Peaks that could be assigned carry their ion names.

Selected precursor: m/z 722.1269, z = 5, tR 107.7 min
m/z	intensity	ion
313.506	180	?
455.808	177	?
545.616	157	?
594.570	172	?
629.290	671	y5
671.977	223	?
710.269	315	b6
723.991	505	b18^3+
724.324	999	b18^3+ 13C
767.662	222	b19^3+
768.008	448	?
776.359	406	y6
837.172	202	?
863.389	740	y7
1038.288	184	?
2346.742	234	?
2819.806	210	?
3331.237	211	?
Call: HNDLDDVGKDVYHHTFFEMLGSWSFGDYFK (confidence 60%)
Observed mass: 3605.598 Da

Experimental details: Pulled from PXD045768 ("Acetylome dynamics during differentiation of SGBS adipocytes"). The sample comes from Homo sapiens. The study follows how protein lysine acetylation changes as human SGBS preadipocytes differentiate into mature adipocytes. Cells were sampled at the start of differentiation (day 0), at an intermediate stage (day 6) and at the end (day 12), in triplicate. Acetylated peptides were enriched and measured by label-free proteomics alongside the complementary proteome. Experimental condition: strain: SGBS; material: differentiating adipocytes (cells); treatment: adipogenic differentiation; extract: acetyl-lysine immunoaffinity enriched peptides. enzyme=trypsin. The mass spectrometer was Q Exactive HF.